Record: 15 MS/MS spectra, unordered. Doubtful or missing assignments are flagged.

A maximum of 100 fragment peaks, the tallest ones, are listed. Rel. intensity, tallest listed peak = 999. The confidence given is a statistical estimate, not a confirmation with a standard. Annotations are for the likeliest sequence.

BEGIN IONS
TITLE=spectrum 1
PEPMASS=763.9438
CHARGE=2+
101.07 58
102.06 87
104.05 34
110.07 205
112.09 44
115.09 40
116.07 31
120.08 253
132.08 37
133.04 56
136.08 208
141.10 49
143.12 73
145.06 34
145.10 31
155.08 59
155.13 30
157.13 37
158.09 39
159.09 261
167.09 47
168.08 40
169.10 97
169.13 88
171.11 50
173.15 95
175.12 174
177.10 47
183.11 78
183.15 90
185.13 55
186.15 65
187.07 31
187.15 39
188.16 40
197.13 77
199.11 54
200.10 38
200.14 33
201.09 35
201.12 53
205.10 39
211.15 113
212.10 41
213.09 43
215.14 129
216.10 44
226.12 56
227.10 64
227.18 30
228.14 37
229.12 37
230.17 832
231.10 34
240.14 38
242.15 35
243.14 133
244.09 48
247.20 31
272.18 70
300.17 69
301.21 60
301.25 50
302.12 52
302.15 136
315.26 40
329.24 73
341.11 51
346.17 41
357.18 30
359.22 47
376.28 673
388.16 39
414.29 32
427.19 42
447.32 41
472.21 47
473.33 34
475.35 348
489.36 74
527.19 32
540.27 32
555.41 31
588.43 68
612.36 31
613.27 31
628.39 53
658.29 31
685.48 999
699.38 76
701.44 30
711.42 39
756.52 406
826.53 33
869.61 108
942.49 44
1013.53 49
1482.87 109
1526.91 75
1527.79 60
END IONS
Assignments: y1 = 376.28 | y2 = 475.35 | y3 = 588.43 | y4 = 685.48 | y5 = 756.52 | y6 = 869.61 | b2 = 243.14 | b4 = 357.18 | b5 = 472.21 | b6 = 658.29 | a2 = 215.14 | internal EGG = 244.09 | immonium E = 102.06 | immonium W = 159.09 | intact tag = 230.17
Best hit: LEGGDWLAPIVK[TMT6plex] 0.99
Backbone bonds with an ion: 9 of 11
Measured neutral mass: 1525.873 Da

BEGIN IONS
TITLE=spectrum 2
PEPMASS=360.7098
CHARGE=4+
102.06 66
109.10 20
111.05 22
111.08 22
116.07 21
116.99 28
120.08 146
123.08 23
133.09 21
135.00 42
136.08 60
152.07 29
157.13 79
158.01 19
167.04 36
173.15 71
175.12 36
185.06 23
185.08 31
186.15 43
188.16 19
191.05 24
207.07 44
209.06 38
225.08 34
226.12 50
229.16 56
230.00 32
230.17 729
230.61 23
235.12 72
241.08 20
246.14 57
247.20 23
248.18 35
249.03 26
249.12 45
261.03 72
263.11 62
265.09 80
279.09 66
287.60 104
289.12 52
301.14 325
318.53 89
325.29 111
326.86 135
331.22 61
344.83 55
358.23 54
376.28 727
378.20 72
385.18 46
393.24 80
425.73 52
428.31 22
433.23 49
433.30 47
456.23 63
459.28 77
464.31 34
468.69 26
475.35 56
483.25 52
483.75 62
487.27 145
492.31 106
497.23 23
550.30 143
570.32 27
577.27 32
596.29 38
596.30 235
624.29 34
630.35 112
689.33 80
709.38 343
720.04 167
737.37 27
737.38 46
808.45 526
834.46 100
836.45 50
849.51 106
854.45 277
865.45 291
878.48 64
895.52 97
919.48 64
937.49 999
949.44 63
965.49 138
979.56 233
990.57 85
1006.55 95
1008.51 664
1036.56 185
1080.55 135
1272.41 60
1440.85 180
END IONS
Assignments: y1 = 376.28 | y2 = 475.35 | y8++ = 570.32 | b2 = 358.23 | b4 = 624.29 | b5 = 737.37 | b6 = 836.45 | b7 = 965.49 | a3 = 497.23 | a4 = 596.29 | a5 = 709.38 | a6 = 808.45 | a7 = 937.49 | immonium E = 102.06 | intact tag = 230.17
Best hit: [TMT6plex]-AGEVLVEVK[TMT6plex] with a calcium ion in place of two protons (+37.947 Da) (unlocalised) 0.40
Measured neutral mass: 1438.810 Da

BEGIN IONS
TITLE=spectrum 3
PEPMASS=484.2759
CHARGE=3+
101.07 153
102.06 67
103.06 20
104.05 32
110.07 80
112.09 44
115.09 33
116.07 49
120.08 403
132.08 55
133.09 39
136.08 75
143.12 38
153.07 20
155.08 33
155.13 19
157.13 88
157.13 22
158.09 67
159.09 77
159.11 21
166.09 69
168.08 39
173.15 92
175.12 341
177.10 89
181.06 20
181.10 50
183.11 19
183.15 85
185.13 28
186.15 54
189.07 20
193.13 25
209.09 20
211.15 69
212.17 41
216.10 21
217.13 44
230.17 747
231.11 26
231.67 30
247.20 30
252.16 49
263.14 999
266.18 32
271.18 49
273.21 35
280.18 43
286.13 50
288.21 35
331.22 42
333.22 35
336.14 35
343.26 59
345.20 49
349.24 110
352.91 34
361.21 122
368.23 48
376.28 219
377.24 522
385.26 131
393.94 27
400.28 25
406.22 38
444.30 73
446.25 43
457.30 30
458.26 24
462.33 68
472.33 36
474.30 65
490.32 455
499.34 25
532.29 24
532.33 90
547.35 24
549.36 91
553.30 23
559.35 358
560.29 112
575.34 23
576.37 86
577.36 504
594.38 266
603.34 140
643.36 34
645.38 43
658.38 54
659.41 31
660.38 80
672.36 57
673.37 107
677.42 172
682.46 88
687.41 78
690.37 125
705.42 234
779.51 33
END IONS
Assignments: y1 = 175.12 | y2 = 288.21 | y3 = 385.26 | y3++ = 193.13 | y4 = 532.33 | y5 = 660.38 | b1 = 361.21 | b2 = 474.30 | b3 = 603.34 | b4 = 690.37 | y1-NH3 = 158.09 | y2-NH3 = 271.18 | y3-NH3 = 368.23 | y5-NH3 = 643.36 | b4-H2O = 672.36 | a1 = 333.22 | a3 = 575.34 | immonium Q = 101.07 | immonium E = 102.06 | immonium M = 104.05 | immonium R-NH3 = 112.09 | immonium F = 120.08 | intact tag = 230.17 | b4-H2O isotope = 673.37
Best hit: [TMT6plex]-MLESVQFPLR selected as M+2 0.99
Backbone bonds with an ion: 9 of 9
Measured neutral mass: 1449.806 Da (M+2 peak)

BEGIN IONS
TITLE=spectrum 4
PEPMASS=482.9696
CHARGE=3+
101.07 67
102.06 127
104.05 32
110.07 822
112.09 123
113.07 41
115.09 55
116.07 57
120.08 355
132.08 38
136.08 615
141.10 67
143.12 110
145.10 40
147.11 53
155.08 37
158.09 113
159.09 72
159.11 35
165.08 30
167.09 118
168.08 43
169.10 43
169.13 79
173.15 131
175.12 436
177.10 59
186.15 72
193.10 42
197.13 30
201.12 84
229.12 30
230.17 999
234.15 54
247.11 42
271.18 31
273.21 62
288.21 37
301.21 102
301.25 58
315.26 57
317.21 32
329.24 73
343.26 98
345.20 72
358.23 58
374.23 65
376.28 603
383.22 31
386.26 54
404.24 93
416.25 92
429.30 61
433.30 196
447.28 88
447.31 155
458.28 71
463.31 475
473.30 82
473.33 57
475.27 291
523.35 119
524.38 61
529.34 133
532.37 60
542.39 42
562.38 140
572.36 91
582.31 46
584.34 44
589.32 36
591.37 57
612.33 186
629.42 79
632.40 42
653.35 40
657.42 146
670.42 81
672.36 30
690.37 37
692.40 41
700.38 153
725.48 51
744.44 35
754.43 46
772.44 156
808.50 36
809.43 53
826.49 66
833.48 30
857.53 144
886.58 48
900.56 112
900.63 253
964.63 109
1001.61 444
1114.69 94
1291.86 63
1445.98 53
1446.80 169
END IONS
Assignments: y1 = 376.28 | y2 = 463.31 | y3 = 562.38 | b2 = 429.30 | b3 = 542.39 | b4 = 657.42 | b5 = 772.44 | b3-H2O = 524.38 | b5-H2O = 754.43 | a4 = 629.42 | intact tag = 230.17
Best hit: AK[TMT6plex]LDDLVSK[TMT6plex] 0.90
Backbone bonds with an ion: 7 of 8
Measured neutral mass: 1445.887 Da

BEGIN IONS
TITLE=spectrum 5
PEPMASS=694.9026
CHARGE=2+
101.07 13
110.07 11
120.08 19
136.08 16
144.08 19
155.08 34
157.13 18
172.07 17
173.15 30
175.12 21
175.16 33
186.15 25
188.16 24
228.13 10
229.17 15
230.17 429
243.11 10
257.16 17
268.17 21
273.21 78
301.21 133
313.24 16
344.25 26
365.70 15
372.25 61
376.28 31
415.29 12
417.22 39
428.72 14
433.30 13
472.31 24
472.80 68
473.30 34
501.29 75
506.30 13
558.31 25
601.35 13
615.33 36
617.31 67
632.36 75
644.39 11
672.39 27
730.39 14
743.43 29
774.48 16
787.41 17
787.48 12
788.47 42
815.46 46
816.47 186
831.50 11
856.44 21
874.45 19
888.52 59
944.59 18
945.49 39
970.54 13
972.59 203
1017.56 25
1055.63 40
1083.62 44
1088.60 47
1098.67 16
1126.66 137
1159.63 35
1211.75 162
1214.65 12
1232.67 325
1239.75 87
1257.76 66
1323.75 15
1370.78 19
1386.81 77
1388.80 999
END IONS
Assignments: y4 = 417.22 | y5 = 774.48 | y6 = 831.50 | y7 = 888.52 | y8 = 1017.56 | y9 = 1088.60 | b1 = 301.21 | b2 = 372.25 | b3 = 501.29 | b4 = 558.31 | b5 = 615.33 | b6 = 972.59 | b8 = 1126.66 | b9 = 1239.75 | a1 = 273.21 | a2 = 344.25 | a3 = 473.30 | a6 = 944.59 | a8 = 1098.67 | a9 = 1211.75 | precursor = 1388.80 | internal PGI = 268.17 | internal GGK[TMT6plex] = 472.31 | internal EGGK[TMT6plex] = 601.35 | intact tag = 230.17
Best hit: [TMT6plex]-AAEGGK[TMT6plex]PGIM 0.99
Backbone bonds with an ion: 8 of 9
Measured neutral mass: 1387.791 Da

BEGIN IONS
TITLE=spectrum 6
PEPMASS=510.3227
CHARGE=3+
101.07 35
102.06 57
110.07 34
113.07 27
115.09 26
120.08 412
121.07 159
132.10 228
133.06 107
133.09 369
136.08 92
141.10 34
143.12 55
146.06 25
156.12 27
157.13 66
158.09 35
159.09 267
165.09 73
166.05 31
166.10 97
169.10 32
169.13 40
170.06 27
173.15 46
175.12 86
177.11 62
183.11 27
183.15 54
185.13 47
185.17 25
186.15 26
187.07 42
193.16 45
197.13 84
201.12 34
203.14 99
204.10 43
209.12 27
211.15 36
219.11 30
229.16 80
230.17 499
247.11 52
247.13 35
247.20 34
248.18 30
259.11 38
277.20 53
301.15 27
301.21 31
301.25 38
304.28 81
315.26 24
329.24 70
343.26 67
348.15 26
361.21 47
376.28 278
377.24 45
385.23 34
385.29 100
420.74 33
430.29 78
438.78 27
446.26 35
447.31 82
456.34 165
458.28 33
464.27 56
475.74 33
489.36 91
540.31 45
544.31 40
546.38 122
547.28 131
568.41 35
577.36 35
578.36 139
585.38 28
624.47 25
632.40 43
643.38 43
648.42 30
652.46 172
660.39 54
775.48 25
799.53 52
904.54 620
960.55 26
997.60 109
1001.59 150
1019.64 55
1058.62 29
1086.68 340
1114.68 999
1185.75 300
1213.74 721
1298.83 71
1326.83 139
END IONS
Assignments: y1 = 132.10 | y2 = 203.14 | b1 = 361.21 | b3 = 547.28 | b4 = 904.54 | b5 = 1001.59 | b6 = 1114.68 | b7 = 1213.74 | b8 = 1326.83 | y2-H2O = 185.13 | a6 = 1086.68 | a7 = 1185.75 | a8 = 1298.83 | internal K[TMT6plex]PL = 568.41 | intact tag = 230.17
Best hit: [TMT6plex]-MADK[TMT6plex]PLVLAL 0.99
Backbone bonds with an ion: 8 of 9
Measured neutral mass: 1527.946 Da

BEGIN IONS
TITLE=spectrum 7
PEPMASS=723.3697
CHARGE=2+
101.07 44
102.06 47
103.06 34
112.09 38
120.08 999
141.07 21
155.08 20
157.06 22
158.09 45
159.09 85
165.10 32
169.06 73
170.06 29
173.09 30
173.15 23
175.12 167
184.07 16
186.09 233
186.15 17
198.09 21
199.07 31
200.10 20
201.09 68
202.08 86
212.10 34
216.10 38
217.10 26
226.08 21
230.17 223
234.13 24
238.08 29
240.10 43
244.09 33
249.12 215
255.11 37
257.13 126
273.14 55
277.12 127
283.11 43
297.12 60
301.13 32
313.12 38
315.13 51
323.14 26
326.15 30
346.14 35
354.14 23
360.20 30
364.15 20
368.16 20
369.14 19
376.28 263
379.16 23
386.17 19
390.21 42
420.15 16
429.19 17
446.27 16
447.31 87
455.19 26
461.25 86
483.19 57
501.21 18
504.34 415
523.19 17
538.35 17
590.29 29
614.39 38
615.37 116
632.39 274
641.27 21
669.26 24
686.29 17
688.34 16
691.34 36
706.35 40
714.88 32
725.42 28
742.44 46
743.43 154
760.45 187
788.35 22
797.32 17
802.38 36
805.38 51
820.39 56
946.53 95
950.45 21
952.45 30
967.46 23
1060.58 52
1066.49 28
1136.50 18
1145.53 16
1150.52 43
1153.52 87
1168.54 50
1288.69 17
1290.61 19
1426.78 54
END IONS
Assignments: y1 = 376.28 | y2 = 447.31 | y3 = 504.34 | y4 = 632.39 | y5 = 760.45 | y6 = 946.53 | y7 = 1060.58 | b2 = 186.09 | b3 = 257.13 | b4 = 386.17 | b6 = 686.29 | y4-H2O = 614.39 | y4-NH3 = 615.37 | y5-NH3 = 743.43 | b2-NH3 = 169.06 | b3-NH3 = 240.10 | b4-H2O = 368.16 | b4-NH3 = 369.14 | b5-NH3 = 483.19 | b6-NH3 = 669.26 | b7-NH3 = 797.32 | a2 = 158.09 | internal AEN-H2O = 297.12 | internal AEN = 315.13 | internal NWQ = 429.19 | internal AENW = 501.21 | immonium Q = 101.07 | immonium E = 102.06 | immonium W = 159.09 | intact tag = 230.17
Best hit: GQAENWQQGAK[TMT6plex] 0.99
Backbone bonds with an ion: 9 of 10
Measured neutral mass: 1444.725 Da

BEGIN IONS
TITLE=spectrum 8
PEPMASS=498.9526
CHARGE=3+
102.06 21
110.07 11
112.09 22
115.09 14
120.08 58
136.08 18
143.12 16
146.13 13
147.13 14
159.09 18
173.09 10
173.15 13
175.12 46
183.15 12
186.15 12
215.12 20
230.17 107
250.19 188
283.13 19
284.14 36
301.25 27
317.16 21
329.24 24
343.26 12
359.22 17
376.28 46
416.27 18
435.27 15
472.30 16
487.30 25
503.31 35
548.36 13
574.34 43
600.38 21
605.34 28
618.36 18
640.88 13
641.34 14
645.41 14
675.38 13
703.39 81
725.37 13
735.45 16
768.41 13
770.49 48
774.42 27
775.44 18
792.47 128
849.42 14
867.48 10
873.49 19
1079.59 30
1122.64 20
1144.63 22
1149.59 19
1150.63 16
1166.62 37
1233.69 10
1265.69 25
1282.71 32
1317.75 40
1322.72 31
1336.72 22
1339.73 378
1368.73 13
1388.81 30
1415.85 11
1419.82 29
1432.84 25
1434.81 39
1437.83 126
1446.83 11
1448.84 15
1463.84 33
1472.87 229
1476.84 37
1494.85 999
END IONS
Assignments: y5 = 487.30 | y6 = 600.38 | y8 = 770.49 | y12 = 1166.62 | b1 = 329.24 | b3 = 503.31 | b4 = 574.34 | b5 = 725.37 | b9 = 1079.59 | b10 = 1150.63 | b12 = 1419.82 | y2-NH3 = 215.12 | y12-NH3 = 1149.59 | a1 = 301.25 | a10 = 1122.64 | precursor = 1494.85 | immonium R-NH3 = 112.09 | intact tag = 230.17
Best hit: [TMT6plex]-VSSAEAVLAALRG with a sodium ion in place of a proton (+21.982 Da) (unlocalised) 0.40
Measured neutral mass: 1493.836 Da

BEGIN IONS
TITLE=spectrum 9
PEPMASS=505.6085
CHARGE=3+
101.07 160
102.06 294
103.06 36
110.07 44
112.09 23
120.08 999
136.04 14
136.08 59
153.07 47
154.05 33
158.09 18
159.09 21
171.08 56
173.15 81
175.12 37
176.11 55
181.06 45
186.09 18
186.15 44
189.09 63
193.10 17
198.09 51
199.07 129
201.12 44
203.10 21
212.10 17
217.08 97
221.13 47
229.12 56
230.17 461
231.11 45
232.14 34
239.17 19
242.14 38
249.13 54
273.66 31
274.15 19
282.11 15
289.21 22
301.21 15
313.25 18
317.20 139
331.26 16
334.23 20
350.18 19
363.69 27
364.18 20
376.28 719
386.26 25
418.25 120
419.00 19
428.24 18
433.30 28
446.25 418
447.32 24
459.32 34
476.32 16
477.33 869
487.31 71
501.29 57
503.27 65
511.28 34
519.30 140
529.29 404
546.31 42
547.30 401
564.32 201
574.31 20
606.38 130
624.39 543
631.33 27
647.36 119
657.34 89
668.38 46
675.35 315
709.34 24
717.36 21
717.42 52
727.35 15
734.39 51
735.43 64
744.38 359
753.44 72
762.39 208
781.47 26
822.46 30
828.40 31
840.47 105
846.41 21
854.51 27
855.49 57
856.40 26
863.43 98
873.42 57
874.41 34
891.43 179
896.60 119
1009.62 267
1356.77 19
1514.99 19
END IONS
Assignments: y1 = 376.28 | y2 = 477.33 | y2++ = 239.17 | y3 = 624.39 | y4 = 753.44 | y5 = 840.47 | b1 = 317.20 | b2 = 446.25 | b3 = 547.30 | b4 = 675.35 | b5 = 762.39 | b6 = 891.43 | y2-H2O = 459.32 | y3-H2O = 606.38 | y4-H2O = 735.43 | y5-H2O = 822.46 | b2-H2O = 428.24 | b3-H2O = 529.29 | b4-H2O = 657.34 | b5-H2O = 744.38 | b6-H2O = 873.42 | b6-NH3 = 874.41 | a1 = 289.21 | a2 = 418.25 | a3 = 519.30 | a4 = 647.36 | a5 = 734.39 | a6 = 863.43 | internal SE-CO = 189.09 | internal SE-H2O = 199.07 | internal SE = 217.08 | internal FT-CO = 221.13 | internal FT-H2O = 231.11 | internal FT = 249.13 | immonium Q = 101.07 | immonium E = 102.06 | immonium F = 120.08 | intact tag = 230.17
Best hit: [TMT6plex]-SETQSEFTK[TMT6plex] 0.99
Backbone bonds with an ion: 8 of 8
Measured neutral mass: 1513.804 Da

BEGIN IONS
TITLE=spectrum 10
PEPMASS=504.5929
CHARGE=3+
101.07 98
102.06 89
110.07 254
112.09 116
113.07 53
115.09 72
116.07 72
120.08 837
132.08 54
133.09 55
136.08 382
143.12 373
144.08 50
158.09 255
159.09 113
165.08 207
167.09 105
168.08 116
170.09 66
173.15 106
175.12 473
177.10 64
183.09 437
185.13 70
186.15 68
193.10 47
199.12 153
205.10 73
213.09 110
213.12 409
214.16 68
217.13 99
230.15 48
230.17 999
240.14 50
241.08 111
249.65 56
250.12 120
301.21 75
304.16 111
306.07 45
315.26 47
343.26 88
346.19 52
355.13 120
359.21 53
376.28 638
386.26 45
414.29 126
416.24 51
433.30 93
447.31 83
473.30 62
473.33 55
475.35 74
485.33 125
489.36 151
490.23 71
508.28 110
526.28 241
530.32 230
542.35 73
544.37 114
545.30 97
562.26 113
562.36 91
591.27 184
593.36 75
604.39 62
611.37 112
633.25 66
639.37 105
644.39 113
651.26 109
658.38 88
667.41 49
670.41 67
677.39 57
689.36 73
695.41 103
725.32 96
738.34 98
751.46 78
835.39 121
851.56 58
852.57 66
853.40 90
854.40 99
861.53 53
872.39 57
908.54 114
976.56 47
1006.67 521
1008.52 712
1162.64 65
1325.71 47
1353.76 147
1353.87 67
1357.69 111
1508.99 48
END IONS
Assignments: y1 = 175.12 | y2 = 304.16 | y4 = 490.23 | y5 = 591.27 | y6 = 738.34 | y7 = 835.39 | b2 = 205.10 | b3 = 562.36 | b4 = 677.39 | y1-NH3 = 158.09 | a2 = 177.10 | immonium E = 102.06 | immonium R-NH3 = 112.09 | immonium F = 120.08 | intact tag = 230.17
Best hit: FGK[TMT6plex]DPFTGEER 0.90
Backbone bonds with an ion: 8 of 10
Measured neutral mass: 1510.757 Da

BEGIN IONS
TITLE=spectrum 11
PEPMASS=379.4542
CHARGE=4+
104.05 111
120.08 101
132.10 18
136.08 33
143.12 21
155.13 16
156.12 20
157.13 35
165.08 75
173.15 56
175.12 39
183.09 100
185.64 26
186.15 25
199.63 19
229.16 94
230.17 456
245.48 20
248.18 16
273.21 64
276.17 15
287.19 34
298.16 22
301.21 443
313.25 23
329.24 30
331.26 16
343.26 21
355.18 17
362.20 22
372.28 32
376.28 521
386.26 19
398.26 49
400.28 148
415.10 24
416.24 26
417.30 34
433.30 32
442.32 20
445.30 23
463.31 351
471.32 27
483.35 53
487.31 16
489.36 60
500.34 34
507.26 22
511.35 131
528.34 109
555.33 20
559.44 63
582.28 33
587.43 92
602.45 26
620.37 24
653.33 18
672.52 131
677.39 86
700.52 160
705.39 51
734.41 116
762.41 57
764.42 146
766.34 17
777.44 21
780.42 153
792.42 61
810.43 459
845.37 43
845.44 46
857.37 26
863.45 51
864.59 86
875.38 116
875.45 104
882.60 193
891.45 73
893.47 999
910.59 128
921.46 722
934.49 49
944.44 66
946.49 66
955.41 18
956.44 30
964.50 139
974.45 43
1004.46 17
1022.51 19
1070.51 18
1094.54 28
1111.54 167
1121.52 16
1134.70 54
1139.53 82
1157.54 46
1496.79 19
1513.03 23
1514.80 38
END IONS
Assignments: no assignments
Best hit: unknown
Measured neutral mass: 1513.788 Da

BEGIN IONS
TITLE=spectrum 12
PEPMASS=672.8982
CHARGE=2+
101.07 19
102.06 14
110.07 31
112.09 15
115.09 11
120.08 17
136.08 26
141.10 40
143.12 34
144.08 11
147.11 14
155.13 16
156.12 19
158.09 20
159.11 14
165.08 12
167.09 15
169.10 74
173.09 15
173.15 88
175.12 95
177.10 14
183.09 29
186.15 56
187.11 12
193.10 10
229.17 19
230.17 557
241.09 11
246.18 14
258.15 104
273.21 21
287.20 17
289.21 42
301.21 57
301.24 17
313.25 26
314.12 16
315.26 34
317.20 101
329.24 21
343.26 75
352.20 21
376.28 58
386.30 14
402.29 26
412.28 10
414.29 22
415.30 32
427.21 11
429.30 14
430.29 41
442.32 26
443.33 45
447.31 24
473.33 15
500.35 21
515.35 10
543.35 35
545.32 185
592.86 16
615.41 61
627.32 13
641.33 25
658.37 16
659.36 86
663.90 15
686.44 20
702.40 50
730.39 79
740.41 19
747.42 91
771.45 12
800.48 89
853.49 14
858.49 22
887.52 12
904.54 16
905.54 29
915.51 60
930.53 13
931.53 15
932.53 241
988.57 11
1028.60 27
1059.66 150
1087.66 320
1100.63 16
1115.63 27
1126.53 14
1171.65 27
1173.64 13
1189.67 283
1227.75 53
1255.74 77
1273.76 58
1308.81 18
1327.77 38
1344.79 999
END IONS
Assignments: y3 = 258.15 | y4 = 615.41 | y5 = 686.44 | y6 = 800.48 | y7 = 915.51 | y8 = 1028.60 | b1 = 317.20 | b2 = 430.29 | b3 = 545.32 | b4 = 659.36 | b5 = 730.39 | b6 = 1087.66 | b7++ = 592.86 | b8 = 1255.74 | b2-H2O = 412.28 | a1 = 289.21 | a2 = 402.29 | a5 = 702.40 | a6 = 1059.66 | a8 = 1227.75 | precursor = 1344.79 | internal NAK[TMT6plex] = 543.35 | internal DNAK[TMT6plex] = 658.37 | intact tag = 230.17
Best hit: [TMT6plex]-SLDNAK[TMT6plex]PAA 0.99
Backbone bonds with an ion: 8 of 8
Measured neutral mass: 1343.782 Da

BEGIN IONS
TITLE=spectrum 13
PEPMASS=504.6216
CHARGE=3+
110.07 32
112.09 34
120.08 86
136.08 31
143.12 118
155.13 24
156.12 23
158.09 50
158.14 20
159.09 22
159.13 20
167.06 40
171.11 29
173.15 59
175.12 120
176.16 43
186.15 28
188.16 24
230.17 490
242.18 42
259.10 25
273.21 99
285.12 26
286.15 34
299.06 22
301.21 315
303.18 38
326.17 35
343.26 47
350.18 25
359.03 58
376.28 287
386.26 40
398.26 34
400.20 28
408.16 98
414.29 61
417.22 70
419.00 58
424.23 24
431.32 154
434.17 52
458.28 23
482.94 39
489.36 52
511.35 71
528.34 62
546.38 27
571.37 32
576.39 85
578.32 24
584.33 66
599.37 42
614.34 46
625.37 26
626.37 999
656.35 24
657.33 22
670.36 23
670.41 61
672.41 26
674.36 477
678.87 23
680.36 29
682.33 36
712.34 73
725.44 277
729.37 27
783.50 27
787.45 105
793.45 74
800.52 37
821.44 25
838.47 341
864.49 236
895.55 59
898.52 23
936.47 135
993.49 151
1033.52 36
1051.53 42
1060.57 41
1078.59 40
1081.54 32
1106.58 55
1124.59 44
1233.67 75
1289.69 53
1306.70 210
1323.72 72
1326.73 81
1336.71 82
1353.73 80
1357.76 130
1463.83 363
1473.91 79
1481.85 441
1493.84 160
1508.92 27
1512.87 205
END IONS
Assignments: y1 = 376.28 | y2 = 489.36 | y3 = 576.39 | y4 = 729.37 | b1 = 301.21 | b2 = 414.29 | b3 = 528.34 | b4 = 599.37 | b5 = 670.41 | b6 = 783.50 | b7 = 936.47 | y4-NH3 = 712.34 | y8-NH3 = 1081.54 | a1 = 273.21 | intact tag = 230.17
Best hit: [TMT6plex]-ALNAALDSIK[TMT6plex] and a calcium ion in place of two protons (+37.947 Da), position not fixed by the fragments 0.40
Measured neutral mass: 1510.843 Da

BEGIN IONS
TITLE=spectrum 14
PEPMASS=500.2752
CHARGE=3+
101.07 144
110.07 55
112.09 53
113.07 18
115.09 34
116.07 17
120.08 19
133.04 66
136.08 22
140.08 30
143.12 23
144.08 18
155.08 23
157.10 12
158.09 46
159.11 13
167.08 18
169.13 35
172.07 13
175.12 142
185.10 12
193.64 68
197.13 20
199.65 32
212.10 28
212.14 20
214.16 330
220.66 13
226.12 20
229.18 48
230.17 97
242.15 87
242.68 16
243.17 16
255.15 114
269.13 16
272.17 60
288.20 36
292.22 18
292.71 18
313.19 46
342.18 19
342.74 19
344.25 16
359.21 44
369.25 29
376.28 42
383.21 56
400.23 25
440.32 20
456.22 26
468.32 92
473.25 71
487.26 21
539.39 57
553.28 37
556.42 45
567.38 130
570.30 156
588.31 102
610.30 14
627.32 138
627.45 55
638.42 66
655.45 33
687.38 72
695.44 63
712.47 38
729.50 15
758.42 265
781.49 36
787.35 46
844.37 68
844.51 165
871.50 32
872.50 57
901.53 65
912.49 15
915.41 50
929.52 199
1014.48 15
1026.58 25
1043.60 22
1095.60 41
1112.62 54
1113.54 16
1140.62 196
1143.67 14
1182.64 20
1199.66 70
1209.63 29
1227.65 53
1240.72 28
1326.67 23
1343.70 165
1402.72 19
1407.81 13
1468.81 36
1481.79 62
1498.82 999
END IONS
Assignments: y1 = 175.12 | y2 = 272.17 | y3 = 359.21 | y4 = 473.25 | y5 = 570.30 | y6 = 627.32 | y7 = 787.35 | y8 = 844.37 | y9 = 915.41 | y10 = 1014.48 | y11 = 1113.54 | b1++ = 193.64 | b2++ = 243.17 | b3++ = 292.71 | b4 = 655.45 | b5 = 712.47 | b6 = 872.50 | b7 = 929.52 | b8 = 1026.58 | b9 = 1140.62 | b10 = 1227.65 | y1-NH3 = 158.09 | y2-NH3 = 255.15 | y3-NH3 = 342.18 | y4-NH3 = 456.22 | y5-NH3 = 553.28 | y6-NH3 = 610.30 | b2-NH3 = 468.32 | b3-NH3 = 567.38 | b4-NH3 = 638.42 | b5-NH3 = 695.44 | b7-NH3 = 912.49 | b10-H2O = 1209.63 | a3 = 556.42 | a4 = 627.45 | a6 = 844.51 | a7 = 901.53 | a9 = 1112.62 | a10 = 1199.66 | precursor = 1498.82 | internal GPN = 269.13 | immonium R-NH3 = 112.09 | immonium C(cam) = 133.04 | intact tag = 230.17
Best hit: [TMT6plex]-RVVAGC[Carbamidomethyl]GPNSPR 0.99
Backbone bonds with an ion: 11 of 11
Measured neutral mass: 1497.804 Da

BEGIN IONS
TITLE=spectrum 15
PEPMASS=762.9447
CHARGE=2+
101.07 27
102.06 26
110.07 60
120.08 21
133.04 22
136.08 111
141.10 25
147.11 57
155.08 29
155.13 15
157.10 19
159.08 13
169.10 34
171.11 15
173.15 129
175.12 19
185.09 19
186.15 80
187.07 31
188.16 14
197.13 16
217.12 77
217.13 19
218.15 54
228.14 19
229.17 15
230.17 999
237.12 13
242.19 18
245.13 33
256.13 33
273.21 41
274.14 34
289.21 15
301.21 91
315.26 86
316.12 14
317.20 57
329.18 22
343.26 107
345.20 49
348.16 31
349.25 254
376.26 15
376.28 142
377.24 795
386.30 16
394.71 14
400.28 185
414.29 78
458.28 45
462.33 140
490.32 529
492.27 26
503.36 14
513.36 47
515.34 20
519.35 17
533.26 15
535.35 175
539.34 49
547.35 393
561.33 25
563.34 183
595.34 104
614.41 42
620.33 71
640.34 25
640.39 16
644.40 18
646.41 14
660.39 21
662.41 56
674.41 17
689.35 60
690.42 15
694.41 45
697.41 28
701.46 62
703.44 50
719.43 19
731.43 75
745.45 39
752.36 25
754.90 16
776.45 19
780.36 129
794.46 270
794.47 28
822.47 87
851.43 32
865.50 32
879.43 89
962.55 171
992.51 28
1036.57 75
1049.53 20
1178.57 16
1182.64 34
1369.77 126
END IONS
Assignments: y1 = 376.28 | y2 = 539.34 | y3 = 640.39 | y4 = 697.41 | y5 = 794.46 | y6 = 865.50 | y7 = 962.55 | y9 = 1182.64 | b1 = 343.26 | b2 = 400.28 | b3 = 563.34 | b4 = 660.39 | b5 = 731.43 | y5-H2O = 776.45 | a1 = 315.26 | a3 = 535.35 | a5 = 703.44 | internal PGT = 256.13 | immonium Y = 136.08 | intact tag = 230.17
Best hit: [TMT6plex]-LGYPAPGTYK[TMT6plex] 0.99
Backbone bonds with an ion: 9 of 9
Measured neutral mass: 1523.875 Da

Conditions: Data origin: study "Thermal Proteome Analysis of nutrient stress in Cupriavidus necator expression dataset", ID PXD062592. The sample analysed here came from Cupriavidus necator H16. Peptides were generated by digestion with trypsin. The mass spectrometer used for acquisition was Q Exactive. Fragments with a clear isotope pattern were recalculated as singly charged ions.